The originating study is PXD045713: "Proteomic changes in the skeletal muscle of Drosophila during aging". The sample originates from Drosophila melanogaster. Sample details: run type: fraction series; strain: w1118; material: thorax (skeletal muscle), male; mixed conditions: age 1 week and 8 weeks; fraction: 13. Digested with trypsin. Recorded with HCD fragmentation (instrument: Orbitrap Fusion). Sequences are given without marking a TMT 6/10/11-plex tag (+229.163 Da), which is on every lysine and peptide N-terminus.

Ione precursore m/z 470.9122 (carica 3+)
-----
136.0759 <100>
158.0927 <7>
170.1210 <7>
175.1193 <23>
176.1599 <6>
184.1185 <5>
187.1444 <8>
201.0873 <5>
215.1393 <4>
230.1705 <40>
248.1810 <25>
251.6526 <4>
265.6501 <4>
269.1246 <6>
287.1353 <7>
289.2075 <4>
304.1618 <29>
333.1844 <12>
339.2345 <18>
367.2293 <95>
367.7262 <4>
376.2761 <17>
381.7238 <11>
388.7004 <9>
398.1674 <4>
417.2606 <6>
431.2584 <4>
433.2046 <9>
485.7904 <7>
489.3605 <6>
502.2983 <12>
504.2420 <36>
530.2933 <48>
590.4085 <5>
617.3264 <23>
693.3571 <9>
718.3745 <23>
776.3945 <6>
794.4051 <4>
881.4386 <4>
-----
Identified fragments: {"Imm-Y": 136.0759, "b1+": 367.2293, "b2+": 530.2933, "tag ion": 230.1705, "y4+": 504.2420, "y2+": 304.1618, "y5+": 617.3264, "y6+": 718.3745, "y1+": 175.1193, "a1+": 339.2345, "a2+": 502.2983, "b4-H2O++": 388.7004, "b3+": 693.3571, "y3+": 433.2046, "internal-TL-CO": 187.1444, "y2-NH3+": 287.1353, "y1-NH3+": 158.0927, "b4-H2O+": 776.3945, "internal-AE": 201.0873, "b1++": 184.1185, "b4+": 794.4051, "y7+": 881.4386, "b2++": 265.6501, "internal-TL": 215.1393}
Top hit: HYYTLAEER, confident
Molecular formula: C61[13C]4H96N15[15N]O19
Mass error: +0.4 ppm
Intensity explained: 80%
Bonds covered: 8 of 8
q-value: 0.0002
Protein: Probable 2-oxoadipate dehydrogenase complex component E1 homolog (Oadh, Q9VA02)
Position in protein: 813-821
Protein's organism: Drosophila melanogaster
Observed mass: 1409.715 Da
Order taken from the database: none